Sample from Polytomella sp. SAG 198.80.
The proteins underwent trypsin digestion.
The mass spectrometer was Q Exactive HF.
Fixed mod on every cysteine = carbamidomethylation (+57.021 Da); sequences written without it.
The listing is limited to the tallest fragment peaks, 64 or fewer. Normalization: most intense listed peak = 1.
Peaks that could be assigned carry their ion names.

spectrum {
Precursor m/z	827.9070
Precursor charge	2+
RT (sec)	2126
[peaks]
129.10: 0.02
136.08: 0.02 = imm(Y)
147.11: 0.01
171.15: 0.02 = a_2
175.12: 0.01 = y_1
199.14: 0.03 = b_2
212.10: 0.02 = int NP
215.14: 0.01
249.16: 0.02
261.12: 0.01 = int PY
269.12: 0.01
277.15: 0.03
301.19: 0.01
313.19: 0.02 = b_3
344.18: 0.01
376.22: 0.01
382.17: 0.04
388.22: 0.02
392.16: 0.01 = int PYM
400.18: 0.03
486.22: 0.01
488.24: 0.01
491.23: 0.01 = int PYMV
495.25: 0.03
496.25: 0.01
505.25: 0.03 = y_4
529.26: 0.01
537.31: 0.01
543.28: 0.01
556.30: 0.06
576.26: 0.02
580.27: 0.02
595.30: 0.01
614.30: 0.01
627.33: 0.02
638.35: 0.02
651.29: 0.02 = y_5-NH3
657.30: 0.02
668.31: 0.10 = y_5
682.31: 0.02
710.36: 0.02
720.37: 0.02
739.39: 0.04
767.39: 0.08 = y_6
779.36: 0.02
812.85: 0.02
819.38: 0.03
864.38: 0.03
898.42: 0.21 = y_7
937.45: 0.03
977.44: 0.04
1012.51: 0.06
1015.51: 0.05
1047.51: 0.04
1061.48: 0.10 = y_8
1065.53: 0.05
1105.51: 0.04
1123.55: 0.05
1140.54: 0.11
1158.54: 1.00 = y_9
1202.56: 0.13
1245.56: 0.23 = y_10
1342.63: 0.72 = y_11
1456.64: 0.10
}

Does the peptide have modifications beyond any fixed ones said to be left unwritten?
The answer is no.

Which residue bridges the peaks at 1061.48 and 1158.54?
The peaks are 97.06 apart, matching proline (P) with residue mass 97.05.

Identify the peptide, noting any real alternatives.
VVNPSPYMVYMQAR (99%)

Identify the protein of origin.
anthranilate synthase (PPAR00522_LOCUS17232, A0A7S0YMU6, Polytomella parva), residues 365 to 378.

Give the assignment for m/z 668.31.
The signal at m/z 668.31 is annotated y_5: the last 5 residues (YMQAR), charge 1+.

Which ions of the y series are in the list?
y1, y4, y5, y6, y7, y8, y9, y10 and y11.

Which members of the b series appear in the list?
b2 and b3.